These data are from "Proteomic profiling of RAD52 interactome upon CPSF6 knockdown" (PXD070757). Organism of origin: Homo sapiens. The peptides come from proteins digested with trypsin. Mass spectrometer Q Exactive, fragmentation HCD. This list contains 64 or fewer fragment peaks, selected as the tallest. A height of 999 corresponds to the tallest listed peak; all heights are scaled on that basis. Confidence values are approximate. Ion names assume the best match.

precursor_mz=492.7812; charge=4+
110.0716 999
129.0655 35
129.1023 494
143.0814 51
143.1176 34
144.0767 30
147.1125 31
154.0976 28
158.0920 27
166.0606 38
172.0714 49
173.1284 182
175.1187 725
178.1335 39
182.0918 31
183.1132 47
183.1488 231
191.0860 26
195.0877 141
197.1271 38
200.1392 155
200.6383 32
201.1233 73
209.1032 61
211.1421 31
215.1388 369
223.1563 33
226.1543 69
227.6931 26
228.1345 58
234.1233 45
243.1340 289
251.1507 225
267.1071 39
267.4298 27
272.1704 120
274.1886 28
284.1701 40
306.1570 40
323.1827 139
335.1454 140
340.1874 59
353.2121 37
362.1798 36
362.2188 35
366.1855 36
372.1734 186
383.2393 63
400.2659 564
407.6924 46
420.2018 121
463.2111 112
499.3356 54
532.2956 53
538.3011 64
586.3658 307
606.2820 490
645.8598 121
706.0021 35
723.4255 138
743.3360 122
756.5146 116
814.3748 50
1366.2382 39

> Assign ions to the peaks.
110.0716 = H immonium, 158.0920 = y1-17, 175.1187 = y1, 183.1488 = int. PI-28, 195.0877 = int. HG, 197.1271 = int. VP, 200.6383 = y3^2, 211.1421 = int. PI, 215.1388 = a2, 223.1563 = int. LH-28, 226.1543 = int. KP, 243.1340 = b2, 251.1507 = int. LH, 267.1071 = int. EH, 323.1827 = int. HGK, 340.1874 = int. PIE, 353.2121 = y6-18^2, 362.2188 = y6^2, 383.2393 = y3-17, 400.2659 = y3, 499.3356 = y4, 538.3011 = y14^3, 586.3658 = y5, 645.8598 = y11^2, 723.4255 = y6

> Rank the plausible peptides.
IELHGKPIEVEHSVPKR (0.99)

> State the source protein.
Insulin-like growth factor 2 mRNA-binding protein 3 (IGF2BP3, O00425), residues 61 to 77.

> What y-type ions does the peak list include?
y1, y3, y4, y5, y6, y11 and y14.

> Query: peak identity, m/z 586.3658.
What appears at m/z 586.3658 is y5, namely the last 5 residues (SVPKR), charge 1+.